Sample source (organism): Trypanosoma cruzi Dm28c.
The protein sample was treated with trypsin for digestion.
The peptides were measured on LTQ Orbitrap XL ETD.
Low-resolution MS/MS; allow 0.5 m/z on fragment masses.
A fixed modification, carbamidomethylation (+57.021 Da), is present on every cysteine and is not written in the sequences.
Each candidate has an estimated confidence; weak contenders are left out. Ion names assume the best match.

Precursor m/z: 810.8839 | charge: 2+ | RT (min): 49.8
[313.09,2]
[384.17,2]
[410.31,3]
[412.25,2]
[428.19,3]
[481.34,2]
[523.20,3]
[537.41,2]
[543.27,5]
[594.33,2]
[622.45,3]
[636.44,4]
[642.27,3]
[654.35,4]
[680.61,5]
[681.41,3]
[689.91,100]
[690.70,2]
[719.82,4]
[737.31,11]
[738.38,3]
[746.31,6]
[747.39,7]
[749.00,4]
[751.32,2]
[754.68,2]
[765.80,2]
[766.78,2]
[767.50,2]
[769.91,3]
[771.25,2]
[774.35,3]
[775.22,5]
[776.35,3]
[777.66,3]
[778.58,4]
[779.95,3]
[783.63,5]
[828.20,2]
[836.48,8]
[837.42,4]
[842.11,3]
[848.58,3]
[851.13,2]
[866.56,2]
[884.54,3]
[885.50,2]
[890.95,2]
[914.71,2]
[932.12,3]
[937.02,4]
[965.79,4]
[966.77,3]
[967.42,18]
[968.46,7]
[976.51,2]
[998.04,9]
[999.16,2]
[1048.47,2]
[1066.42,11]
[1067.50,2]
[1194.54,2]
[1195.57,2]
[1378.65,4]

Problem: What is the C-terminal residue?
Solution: Lysine [K].

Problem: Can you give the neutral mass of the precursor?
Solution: 1619.753 Da, obtained as 2 × (m/z − 1.00728).

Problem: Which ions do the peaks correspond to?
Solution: y4 at 523.20 | b6-H2O at 537.41 | b7 at 654.35 | y13 2+ at 689.91 | y6 at 737.31 | y6 isotope at 738.38 | y7 at 836.48 | y7 isotope at 837.42 | b9 at 884.54 | b9 isotope at 885.50 | y8 at 967.42 | y8 isotope at 968.46 | y9-H2O at 1048.47 | y9 at 1066.42 | y9 isotope at 1067.50 | y11 at 1194.54 | y13 at 1378.65

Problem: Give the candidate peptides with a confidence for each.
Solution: {"EIPSGAVMVDVDCTK": "high"}